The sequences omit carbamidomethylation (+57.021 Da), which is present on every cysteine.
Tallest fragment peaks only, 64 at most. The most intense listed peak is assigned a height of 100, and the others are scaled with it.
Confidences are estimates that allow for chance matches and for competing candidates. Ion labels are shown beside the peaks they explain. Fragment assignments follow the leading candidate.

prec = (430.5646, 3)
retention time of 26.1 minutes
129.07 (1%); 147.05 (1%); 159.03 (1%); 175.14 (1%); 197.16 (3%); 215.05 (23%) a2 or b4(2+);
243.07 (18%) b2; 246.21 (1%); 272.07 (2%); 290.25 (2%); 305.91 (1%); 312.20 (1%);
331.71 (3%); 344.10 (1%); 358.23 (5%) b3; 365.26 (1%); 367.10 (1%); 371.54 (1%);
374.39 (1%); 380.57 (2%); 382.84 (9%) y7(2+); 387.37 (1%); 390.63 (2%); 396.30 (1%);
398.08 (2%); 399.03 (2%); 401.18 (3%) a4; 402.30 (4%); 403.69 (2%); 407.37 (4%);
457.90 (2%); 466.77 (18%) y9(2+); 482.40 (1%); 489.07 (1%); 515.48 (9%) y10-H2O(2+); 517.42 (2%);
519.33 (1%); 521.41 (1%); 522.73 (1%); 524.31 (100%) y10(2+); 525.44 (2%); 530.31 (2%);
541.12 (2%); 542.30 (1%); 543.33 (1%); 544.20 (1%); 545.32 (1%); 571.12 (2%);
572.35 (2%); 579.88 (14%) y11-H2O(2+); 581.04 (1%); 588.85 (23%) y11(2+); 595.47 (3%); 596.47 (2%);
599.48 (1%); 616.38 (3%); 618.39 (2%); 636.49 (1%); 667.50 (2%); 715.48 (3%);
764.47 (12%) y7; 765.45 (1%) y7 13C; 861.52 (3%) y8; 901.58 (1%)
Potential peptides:
  LEDAPPANHVVK (99%)
Formula: C57H92N16O18
Calculated mass: 1288.6776 Da
Precursor mass error: -4.3 ppm
Measured neutral mass: 1288.672 Da
Order taken from the database: P6-K12

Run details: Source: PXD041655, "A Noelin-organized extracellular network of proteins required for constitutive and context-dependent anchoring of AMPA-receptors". Organisms in this study: Mus musculus and Rattus norvegicus. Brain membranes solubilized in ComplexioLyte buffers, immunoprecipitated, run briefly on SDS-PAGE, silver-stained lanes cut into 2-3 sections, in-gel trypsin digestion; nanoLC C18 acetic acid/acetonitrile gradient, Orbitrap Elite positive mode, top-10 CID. Recorded for this sample: method: Orbitrap Elite, nanoLC-MS/MS, CID top-10, positive; genotype: wild type; treatment: affinity purification with anti-GluA1-4 antibody mix. Proteins were digested with trypsin. Fragmentation mode: CID. The fragment scans are low resolution (about ±0.5 m/z).